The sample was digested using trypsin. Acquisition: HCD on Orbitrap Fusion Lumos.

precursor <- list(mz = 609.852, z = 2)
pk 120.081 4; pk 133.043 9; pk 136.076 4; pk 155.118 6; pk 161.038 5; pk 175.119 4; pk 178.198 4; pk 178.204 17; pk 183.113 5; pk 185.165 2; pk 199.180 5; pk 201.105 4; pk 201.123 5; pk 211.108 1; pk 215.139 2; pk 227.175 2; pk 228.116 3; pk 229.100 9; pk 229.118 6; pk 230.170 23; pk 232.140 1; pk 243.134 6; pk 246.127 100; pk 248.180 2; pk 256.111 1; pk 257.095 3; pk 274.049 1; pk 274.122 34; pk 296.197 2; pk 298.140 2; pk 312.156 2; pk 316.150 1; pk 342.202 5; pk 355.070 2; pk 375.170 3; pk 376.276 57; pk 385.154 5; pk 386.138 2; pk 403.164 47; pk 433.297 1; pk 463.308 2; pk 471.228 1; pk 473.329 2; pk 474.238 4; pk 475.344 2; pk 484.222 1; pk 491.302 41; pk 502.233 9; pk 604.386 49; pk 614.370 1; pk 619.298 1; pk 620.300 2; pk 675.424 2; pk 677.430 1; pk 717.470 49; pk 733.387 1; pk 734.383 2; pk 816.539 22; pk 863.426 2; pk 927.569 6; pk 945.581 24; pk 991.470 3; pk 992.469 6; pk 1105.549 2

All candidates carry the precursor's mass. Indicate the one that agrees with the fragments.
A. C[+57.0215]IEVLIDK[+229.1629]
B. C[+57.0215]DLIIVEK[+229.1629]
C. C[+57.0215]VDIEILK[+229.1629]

Candidate A.

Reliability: 99%
Ion assignments: 246.127 [a2], 376.276 [y1], 604.386 [y3], 717.470 [y4], 403.164 [b3], 491.302 [y2], 274.122 [b2], 945.581 [y6], 230.170 [cleaved tag], 816.539 [y5], 502.233 [b4], 133.043 [a1], 927.569 [y6-H2O], 229.118 [int EV], 243.134 [int IE], 199.180 [int LI-CO], 342.202 [int IEV], 201.123 [int EV-CO], 385.154 [b3-H2O], 474.238 [a4], 375.170 [a3], 227.175 [int LI], 215.139 [int IE-CO], 256.111 [b2-H2O], 484.222 [b4-H2O], 211.108 [int EV-H2O]